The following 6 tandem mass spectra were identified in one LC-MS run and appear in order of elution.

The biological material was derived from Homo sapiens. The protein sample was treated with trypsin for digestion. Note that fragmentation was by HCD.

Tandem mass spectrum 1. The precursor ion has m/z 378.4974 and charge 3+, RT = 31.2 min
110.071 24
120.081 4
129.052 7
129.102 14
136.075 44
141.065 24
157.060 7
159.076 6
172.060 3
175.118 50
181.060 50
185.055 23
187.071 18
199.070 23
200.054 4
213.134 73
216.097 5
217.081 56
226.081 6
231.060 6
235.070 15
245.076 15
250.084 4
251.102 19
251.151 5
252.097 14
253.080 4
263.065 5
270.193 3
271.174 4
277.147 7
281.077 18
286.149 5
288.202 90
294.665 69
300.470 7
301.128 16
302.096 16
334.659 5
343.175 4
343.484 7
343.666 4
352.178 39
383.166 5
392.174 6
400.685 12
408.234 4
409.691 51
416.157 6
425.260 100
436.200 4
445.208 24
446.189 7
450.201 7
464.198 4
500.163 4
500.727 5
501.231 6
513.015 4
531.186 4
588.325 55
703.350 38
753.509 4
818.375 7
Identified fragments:
- Imm-H, 110.071
- Imm-Y, 136.075
- internal-AD-CO, 159.076
- y1, 175.118
- internal-AD, 187.071
- y3²⁺, 213.134
- a2, 217.081
- internal-DD, 231.060
- b2, 245.076
- internal-HL, 251.151
- y2-H2O, 270.193
- y2-NH3, 271.174
- y4-NH3²⁺, 286.149
- y2, 288.202
- y4²⁺, 294.665
- internal-YH, 301.128
- internal-ADD, 302.096
- y5-H2O²⁺, 343.175
- y5-NH3²⁺, 343.666
- y5²⁺, 352.178
- y6-H2O²⁺, 400.685
- y3-NH3, 408.234
- y6²⁺, 409.691
- internal-DYH, 416.157
- y3, 425.260
- y7-H2O²⁺, 436.200
- y7²⁺, 445.208
- y8-H2O²⁺, 500.727
- y8-H2O²⁺+i, 501.231
- y4, 588.325
- y5, 703.350
- y6, 818.375
Leading candidate: N(+0.98)EADDYHLR [secure]
PTMs: deamidation on N1; Stretches of unproven order: N1-E2

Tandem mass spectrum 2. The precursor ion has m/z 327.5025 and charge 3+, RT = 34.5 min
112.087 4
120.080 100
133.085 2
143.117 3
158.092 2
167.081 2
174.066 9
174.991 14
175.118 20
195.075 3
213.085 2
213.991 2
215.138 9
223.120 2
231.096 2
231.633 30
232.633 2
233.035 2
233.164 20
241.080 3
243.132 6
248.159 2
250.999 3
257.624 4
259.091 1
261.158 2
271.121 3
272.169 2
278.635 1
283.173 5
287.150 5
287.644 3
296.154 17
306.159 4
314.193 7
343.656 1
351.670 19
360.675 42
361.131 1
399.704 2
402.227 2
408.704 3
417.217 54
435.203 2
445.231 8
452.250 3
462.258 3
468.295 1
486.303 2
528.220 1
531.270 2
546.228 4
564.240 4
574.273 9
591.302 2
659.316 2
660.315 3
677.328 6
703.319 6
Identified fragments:
- Imm-R-NH3, 112.087
- Imm-F, 120.080
- y1-NH3, 158.092
- y1, 175.118
- internal-LE-CO, 215.138
- y3-NH3²⁺, 223.120
- internal-EE-CO, 231.096
- y3²⁺, 231.633
- a2, 233.164
- internal-EE-H2O, 241.080
- internal-LE, 243.132
- internal-EE, 259.091
- b2, 261.158
- y4-H2O²⁺, 287.150
- y4-NH3²⁺, 287.644
- y4²⁺, 296.154
- y2-NH3, 314.193
- y5-H2O²⁺, 351.670
- y5²⁺, 360.675
- y6-NH3²⁺, 408.704
- y6²⁺, 417.217
- y3-NH3, 445.231
- y3, 462.258
- internal-EEMR, 546.228
- y4-NH3, 574.273
- y4, 591.302
- y5-NH3, 703.319
Leading candidate: FLEEMRR [secure]
PTMs: none; Stretches of unproven order: M5-R6

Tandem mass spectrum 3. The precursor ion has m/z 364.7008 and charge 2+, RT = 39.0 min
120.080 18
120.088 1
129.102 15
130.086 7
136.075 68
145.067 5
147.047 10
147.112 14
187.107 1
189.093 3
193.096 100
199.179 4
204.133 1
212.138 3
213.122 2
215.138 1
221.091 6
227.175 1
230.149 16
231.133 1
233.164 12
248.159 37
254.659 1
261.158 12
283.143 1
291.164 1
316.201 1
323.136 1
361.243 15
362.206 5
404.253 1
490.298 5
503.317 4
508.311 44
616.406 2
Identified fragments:
- Imm-F, 120.080
- y1-H2O, 129.102
- y1-NH3, 130.086
- Imm-Y, 136.075
- y1, 147.112
- a2, 193.096
- internal-LT, 215.138
- b2, 221.091
- y2-H2O, 230.149
- y2-NH3, 231.133
- internal-FL-CO, 233.164
- y2, 248.159
- y4²⁺, 254.659
- internal-FL, 261.158
- y3, 361.243
- internal-FLT, 362.206
- y4-H2O, 490.298
- y4, 508.311
Leading candidate: GYFLTK [probable]
PTMs: none; Stretches of unproven order: G1-Y2

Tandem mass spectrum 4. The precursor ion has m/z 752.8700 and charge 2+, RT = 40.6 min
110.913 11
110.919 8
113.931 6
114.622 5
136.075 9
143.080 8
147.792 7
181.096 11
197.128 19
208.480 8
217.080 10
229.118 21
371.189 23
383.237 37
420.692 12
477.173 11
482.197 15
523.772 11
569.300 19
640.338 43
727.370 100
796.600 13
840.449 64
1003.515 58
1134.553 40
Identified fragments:
- Imm-Y, 136.075
- b2, 143.080
- internal-VE, 229.118
- b4, 371.189
- y3, 383.237
- y5, 569.300
- y6, 640.338
- y7, 727.370
- y8, 840.449
- y9, 1003.515
- y10, 1134.553
Leading candidate: AAVEMYISAGEHVK [secure]
PTMs: none; Stretches of unproven order: V3-E4, G10-E11, H12-K14

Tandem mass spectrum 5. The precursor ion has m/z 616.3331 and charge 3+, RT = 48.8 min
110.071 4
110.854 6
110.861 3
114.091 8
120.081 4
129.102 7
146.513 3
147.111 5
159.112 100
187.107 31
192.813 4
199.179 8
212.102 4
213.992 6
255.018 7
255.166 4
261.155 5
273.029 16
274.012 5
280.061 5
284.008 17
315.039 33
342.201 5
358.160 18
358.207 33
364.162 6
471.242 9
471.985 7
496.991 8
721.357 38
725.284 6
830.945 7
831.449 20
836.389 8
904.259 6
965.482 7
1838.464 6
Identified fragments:
- Imm-H, 110.071
- y1-H2O, 129.102
- y1, 147.111
- a2, 159.112
- b2, 187.107
- internal-PN, 212.102
- y2, 261.155
- internal-LLD, 342.201
- internal-LDE, 358.160
- y3, 358.207
- internal-PEH, 364.162
- internal-LLDE, 471.242
- y6, 721.357
- y14²⁺, 830.945
- y7, 836.389
Leading candidate: SVLLDEILKDPEHPNK [probable]
PTMs: none; Stretches of unproven order: S1-V2, L3-K9, P11-H13

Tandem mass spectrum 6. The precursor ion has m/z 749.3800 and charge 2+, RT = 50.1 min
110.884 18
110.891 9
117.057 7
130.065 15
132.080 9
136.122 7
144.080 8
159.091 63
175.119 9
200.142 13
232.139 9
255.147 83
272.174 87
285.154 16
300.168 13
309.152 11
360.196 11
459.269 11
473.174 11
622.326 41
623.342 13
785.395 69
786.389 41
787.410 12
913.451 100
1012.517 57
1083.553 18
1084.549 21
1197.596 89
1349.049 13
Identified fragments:
- Imm-W, 159.091
- y1, 175.119
- y2, 232.139
- a2, 272.174
- internal-NAV, 285.154
- b2, 300.168
- y3, 360.196
- y4, 459.269
- y5, 622.326
- y6, 785.395
- y7, 913.451
- y8, 1012.517
- y9, 1083.553
- y9+i, 1084.549
- y10, 1197.596
Leading candidate: WLNAVQYYVQGR isolated at M+1 [probable]
PTMs: none; Stretches of unproven order: W1-L2